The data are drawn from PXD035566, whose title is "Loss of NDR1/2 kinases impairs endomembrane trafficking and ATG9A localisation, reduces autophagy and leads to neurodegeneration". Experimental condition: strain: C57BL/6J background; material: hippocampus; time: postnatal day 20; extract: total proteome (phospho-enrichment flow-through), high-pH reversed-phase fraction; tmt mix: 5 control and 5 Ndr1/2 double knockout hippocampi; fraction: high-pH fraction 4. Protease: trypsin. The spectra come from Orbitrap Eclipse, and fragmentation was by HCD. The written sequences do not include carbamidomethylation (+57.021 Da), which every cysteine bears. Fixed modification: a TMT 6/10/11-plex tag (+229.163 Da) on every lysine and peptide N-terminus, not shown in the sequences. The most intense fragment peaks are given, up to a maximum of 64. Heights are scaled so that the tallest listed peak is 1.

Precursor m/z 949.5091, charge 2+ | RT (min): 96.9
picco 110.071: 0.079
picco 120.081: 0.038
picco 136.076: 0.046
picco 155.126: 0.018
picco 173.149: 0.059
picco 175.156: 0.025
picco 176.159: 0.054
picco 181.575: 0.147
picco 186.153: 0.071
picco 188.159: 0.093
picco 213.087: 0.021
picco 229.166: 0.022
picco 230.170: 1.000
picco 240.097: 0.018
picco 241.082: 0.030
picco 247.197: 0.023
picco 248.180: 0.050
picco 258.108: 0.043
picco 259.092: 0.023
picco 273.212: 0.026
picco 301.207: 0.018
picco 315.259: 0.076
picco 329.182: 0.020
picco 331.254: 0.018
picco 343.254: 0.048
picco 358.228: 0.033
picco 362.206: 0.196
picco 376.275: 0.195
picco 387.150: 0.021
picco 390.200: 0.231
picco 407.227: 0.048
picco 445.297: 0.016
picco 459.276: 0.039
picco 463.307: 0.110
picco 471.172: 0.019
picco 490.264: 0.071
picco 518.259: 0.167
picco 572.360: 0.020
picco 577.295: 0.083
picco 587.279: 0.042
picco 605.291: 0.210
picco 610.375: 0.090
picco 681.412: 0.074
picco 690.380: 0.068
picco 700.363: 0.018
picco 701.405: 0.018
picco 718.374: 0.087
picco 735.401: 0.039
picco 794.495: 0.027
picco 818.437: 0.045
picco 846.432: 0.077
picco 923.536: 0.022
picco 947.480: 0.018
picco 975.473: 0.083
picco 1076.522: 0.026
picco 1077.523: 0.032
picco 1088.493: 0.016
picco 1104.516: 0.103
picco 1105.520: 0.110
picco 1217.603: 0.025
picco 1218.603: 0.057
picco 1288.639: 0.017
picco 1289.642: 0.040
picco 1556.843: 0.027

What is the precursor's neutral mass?
Multiplying (m/z − 1.00728) by 2 gives a neutral mass of 1897.004 Da.

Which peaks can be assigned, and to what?
376.275 = y1 | 463.307 = y2 | 610.375 = y3 | 681.412 = y4 | 794.495 = y5 | 923.536 = y6 | 390.200 = b1 | 518.259 = b2 | 605.291 = b3 | 718.374 = b4 | 846.432 = b5 | 975.473 = b6 | 1104.516 = b7 | 1217.603 = b8 | 1288.639 = b9 | 445.297 = y2-H2O | 587.279 = b3-H2O | 700.363 = b4-H2O | 362.206 = a1 | 490.264 = a2 | 577.295 = a3 | 690.380 = a4 | 818.437 = a5 | 947.480 = a6 | 1076.522 = a7 | 240.097 = internal QE-H2O | 241.082 = internal EE-H2O | 258.108 = internal QE | 259.092 = internal EE | 329.182 = internal QSL | 387.150 = internal QEE | 120.081 = F immonium | 230.170 = intact tag | 1077.523 = a7+i | 1105.520 = b7+i

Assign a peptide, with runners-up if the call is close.
CQSLQEELAFSK
Estimated confidence: high

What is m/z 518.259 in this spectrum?
That peak, m/z 518.259, is b2: the first 2 residues (CQ), charge 1+.

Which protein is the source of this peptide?
Lamin-B2 (Lmnb2, P21619), residues 190 to 201.

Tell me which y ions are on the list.
y1, y2, y3, y4, y5 and y6.